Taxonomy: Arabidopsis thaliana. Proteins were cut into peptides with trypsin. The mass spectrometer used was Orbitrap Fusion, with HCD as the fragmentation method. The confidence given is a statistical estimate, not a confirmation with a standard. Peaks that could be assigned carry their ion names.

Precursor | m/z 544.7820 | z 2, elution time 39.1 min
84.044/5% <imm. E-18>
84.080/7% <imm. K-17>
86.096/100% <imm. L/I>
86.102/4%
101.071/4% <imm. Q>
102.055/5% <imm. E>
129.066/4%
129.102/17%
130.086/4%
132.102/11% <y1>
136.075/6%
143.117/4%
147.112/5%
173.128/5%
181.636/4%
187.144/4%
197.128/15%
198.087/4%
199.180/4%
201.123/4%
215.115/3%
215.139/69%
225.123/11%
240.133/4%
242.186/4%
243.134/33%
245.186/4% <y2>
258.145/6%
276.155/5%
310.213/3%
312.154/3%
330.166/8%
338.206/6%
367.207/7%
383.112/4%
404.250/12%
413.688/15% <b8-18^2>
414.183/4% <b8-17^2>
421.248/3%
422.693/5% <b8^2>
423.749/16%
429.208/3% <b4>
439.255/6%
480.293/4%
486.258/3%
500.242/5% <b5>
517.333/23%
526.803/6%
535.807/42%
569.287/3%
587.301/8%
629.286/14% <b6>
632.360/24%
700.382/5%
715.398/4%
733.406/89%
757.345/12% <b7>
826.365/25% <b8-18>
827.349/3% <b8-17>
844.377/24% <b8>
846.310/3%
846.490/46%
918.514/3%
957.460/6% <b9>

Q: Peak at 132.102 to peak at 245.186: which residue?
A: Observed difference: 113.084. Matching residue: leucine or isoleucine (L/I). Residue mass: 113.084.

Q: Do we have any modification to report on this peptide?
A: Negative.

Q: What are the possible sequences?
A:
1. KGQDAEQSLL (prob. 99%)